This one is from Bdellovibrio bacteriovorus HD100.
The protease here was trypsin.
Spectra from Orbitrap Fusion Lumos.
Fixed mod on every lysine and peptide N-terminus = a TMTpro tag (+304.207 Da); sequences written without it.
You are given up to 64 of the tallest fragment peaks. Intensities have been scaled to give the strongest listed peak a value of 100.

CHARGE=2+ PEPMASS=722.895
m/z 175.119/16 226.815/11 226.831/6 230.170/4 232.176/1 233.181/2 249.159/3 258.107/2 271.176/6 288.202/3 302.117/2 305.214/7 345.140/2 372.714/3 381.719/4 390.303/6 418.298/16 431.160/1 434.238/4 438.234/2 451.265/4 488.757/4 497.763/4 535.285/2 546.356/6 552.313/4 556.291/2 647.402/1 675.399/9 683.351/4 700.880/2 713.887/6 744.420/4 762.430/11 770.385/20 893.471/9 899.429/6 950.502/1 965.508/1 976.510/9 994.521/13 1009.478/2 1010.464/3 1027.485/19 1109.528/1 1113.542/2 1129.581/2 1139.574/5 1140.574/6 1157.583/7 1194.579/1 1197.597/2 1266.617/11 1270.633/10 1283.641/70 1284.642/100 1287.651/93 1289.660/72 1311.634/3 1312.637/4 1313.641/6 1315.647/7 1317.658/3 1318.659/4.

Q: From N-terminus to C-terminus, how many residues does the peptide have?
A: 9 residues in total.

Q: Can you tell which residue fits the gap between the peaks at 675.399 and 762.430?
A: The difference is 87.031, which corresponds to serine (S), residue mass 87.032.

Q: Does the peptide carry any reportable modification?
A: None.

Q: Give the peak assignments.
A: 175.119 is y1 | 288.202 is y2 | 451.265 is y3 | 552.313 is y4 | 683.351 is y5 | 770.385 is y6 | 899.429 is y7 | 1027.485 is y8 | 418.298 is b1 | 546.356 is b2 | 675.399 is b3 | 762.430 is b4 | 893.471 is b5 | 994.521 is b6 | 1157.583 is b7 | 271.176 is y2-NH3 | 434.238 is y3-NH3 | 535.285 is y4-NH3 | 1009.478 is y8-H2O | 1010.464 is y8-NH3 | 744.420 is b4-H2O | 976.510 is b6-H2O | 1139.574 is b7-H2O | 390.303 is a1 | 647.402 is a3 | 1129.581 is a7 | 713.887 is precursor-H2O++ | 345.140 is int. QES | 305.214 is tag ion | 1140.574 is b7-H2O 13C

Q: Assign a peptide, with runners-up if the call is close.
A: LQESMTYIR
Assignment confidence: confident, 99%

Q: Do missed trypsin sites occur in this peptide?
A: Count: 0.

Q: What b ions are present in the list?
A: b1, b2, b3, b4, b5, b6 and b7.